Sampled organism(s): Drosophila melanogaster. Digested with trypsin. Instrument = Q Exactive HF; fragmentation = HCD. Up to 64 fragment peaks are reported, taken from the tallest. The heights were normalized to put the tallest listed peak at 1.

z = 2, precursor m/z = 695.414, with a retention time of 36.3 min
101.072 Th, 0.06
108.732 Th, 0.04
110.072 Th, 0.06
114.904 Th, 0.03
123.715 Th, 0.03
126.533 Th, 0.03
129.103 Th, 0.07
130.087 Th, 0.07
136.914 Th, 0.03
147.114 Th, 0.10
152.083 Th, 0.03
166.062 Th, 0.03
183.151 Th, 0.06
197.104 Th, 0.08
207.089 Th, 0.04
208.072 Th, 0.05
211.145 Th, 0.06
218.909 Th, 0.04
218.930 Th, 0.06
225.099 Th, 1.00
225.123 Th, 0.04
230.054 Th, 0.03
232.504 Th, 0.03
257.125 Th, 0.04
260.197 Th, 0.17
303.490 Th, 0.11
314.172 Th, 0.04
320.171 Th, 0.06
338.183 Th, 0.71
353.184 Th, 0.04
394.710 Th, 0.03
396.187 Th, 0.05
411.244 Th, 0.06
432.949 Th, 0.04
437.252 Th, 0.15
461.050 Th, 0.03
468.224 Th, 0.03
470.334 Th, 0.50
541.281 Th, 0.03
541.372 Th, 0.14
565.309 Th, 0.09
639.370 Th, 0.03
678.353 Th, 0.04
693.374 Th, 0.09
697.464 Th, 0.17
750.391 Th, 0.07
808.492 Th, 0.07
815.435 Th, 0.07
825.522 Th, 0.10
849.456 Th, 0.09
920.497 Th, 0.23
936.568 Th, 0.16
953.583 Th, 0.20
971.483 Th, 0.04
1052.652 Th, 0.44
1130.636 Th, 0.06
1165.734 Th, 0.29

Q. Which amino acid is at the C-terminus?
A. K, that is, lysine.

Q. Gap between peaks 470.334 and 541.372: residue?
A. The gap equals 71.038 and corresponds to alanine (A), which has a residue mass of 71.037.

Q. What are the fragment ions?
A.
* 225.099 = b(2)
* 338.183 = b(3)
* 470.334 = y(4)
* 1052.652 = y(10)
* 1165.734 = y(11)
* 920.497 = b(9)
* 953.583 = y(9)
* 260.197 = y(2)
* 697.464 = y(7)
* 437.252 = b(4)
* 541.372 = y(5)
* 825.522 = y(8)
* 147.114 = y(1)
* 693.374 = b(6)
* 565.309 = b(5)
* 849.456 = b(8)
* 197.104 = a(2)
* 750.391 = b(7)
* 129.103 = y(1)-H2O
* 808.492 = y(8)-NH3
* 130.087 = y(1)-NH3
* 1130.636 = b(11)
* 101.072 = Imm-Q
* 211.145 = int PI
* 183.151 = int PI-CO
* 110.072 = Imm-H
* 320.171 = b(3)-H2O
* 257.125 = int QQ
* 207.089 = b(2)-H2O

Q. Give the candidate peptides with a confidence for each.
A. SHIVQQGVAPIIK
Probability: 0.99

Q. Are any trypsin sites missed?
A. There are none.